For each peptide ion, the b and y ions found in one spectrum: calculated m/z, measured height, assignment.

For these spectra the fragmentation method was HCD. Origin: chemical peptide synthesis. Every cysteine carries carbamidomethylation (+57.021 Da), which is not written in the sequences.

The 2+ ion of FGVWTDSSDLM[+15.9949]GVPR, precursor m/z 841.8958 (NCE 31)
[175.119,13] y1
[205.097,48] b2
[272.172,86] y2
[304.166,35] b3
[371.240,6] y3
[428.262,25] y4
[490.245,21] b4
[575.297,14] y5
[591.293,10] b5
[597.277,1] y11++
[688.381,22] y6
[690.317,9] y12++
[706.320,4] b6
[768.362,2] y14++
[803.408,15] y7
[890.440,25] y8
[977.472,48] y9
[1092.499,72] y10
[1193.547,100] y11
[1379.626,32] y12

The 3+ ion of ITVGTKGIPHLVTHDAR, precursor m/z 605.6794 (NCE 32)
[175.119,15] y1
[215.139,30] b2
[246.156,100] y2
[249.625,2] y4++
[300.148,5] y5++
[349.683,3] y6++
[361.183,5] y3
[371.229,1] b4
[406.225,9] y7++
[434.269,2] b9++
[474.754,4] y8++
[498.242,12] y4
[502.798,41] b10++
[523.281,25] y9++
[559.340,13] b11++
[579.823,1] y10++
[599.290,50] y5
[608.333,8] y11++
[657.393,9] b7
[659.398,1] b13++
[672.381,13] y12++
[698.358,60] y6
[722.905,6] y13++
[751.415,38] y14++
[770.477,13] b8
[785.441,21] b15++
[800.950,29] y15++
[811.442,37] y7
[851.473,28] y16++
[867.530,8] b9
[948.501,9] y8
[1004.589,7] b10
[1045.554,47] y9
[1158.638,2] y10
[1215.659,5] y11

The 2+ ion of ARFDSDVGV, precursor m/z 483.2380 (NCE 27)
[118.086,23] y1
[175.108,64] y2
[274.176,4] y3
[346.654,4] b6++
[396.188,2] b7++
[490.241,4] b4
[577.273,2] b5
[692.300,100] b6
[791.368,84] b7
[848.390,53] b8

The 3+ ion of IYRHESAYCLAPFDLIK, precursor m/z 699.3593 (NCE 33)
[147.113,29] y1
[217.132,12] b3++
[260.197,11] y2
[277.155,3] b2
[350.182,11] b5++
[366.718,17] y6++
[373.281,15] y3
[393.698,52] b6++
[429.217,51] b7++
[433.256,9] b3
[488.308,14] y4
[510.749,42] b8++
[570.315,14] b4
[590.764,60] b9++
[635.376,10] y5
[647.306,11] b10++
[682.824,9] b11++
[699.360,59] y12++
[732.429,100] y6
[786.389,13] b6
[803.466,51] y7
[832.411,4] y14++
[857.426,57] b7
[862.398,6] b14++
[910.462,4] y15++
[916.550,25] y8
[975.483,3] b16++
[991.993,3] y16++
[1020.490,42] b8
[1076.581,16] y9
[1180.520,13] b9
[1239.644,5] y10
[1293.604,5] b10
[1364.642,12] b11